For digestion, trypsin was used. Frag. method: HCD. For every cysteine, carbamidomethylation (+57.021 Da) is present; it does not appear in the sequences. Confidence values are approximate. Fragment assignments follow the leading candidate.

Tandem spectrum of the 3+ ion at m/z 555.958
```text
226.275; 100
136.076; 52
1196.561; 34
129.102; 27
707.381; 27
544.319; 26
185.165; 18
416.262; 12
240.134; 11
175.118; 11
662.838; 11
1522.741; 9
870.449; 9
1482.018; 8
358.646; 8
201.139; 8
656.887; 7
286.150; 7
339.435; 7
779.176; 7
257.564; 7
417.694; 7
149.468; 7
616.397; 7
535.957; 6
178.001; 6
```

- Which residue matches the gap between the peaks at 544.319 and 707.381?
  Gap of 163.062 observed, consistent with residue mass 163.063 for tyrosine (Y).

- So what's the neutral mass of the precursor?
  1664.852 Da, found by subtracting 1.00728 from the m/z and multiplying the difference by 3.

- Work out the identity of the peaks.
  y1 +R: 175.12
y3 +IQ: 416.26
y4 +Q: 544.32
y5 +Y: 707.38
y6 +Y: 870.45
y9 +PDN: 1196.56
y10^2 +K: 662.84
y2-17: 286.15
a2: 185.17
immonium Y: 136.08

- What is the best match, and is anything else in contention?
  #1 IVEKPDNYYQIQR - firm, 99%

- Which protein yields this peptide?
  Light-independent protochlorophyllide reductase subunit N (chlN, A0A218N898, Chlamydomonas reinhardtii), residues 389 to 401.

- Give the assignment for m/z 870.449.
  m/z 870.449, ion y6, the last 6 residues (YYQIQR), charge 1+.

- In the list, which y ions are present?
  y1, y3, y4, y5, y6, y9 and y10.

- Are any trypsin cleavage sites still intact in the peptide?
  The peptide contains none.